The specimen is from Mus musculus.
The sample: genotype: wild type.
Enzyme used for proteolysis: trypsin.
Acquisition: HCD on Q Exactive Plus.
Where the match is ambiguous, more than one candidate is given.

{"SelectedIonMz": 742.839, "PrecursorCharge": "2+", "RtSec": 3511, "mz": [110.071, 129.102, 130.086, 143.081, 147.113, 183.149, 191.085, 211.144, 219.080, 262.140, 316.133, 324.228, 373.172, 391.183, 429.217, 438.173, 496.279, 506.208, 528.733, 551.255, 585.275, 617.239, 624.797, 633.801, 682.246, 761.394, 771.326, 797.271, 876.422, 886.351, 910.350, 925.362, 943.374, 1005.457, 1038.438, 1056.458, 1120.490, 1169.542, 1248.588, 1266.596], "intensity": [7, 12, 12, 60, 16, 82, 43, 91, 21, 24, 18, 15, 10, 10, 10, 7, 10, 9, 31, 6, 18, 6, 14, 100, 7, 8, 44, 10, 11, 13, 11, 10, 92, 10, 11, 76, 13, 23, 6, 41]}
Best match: SMPLIGDHQDEDK [high, 99%]
Modified residues: none
Calculated monoisotopic mass: 1483.6613 Da
Backbone bonds with an ion: 10 of 12
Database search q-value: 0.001
From protein: Synapsin-1 (Syn1, O88935)
Residues: 391-403
Peptide ends: one end was not made by the enzyme
Peaks accounted for: imm. H at 110.07 | y1-H2O at 129.10 | y1-NH3 at 130.09 | y1 at 147.11 | int. PL-CO at 183.15 | a2 at 191.09 | int. PL at 211.14 | b2 at 219.08 | y2 at 262.14 | b3 at 316.13 | int. PLI at 324.23 | y3-H2O at 373.17 | y3 at 391.18 | b4 at 429.22 | int. GDHQ at 438.17 | int. PLIGD at 496.28 | y4 at 506.21 | y9^2 at 528.73 | y10^2 at 585.28 | y5-NH3 at 617.24 | y11-H2O^2 at 624.80 | y11^2 at 633.80 | y6 at 771.33 | y7 at 886.35 | y8-H2O at 925.36 | y8 at 943.37 | y9-H2O at 1038.44 | y9 at 1056.46 | y10 at 1169.54 | y11-H2O at 1248.59 | y11 at 1266.60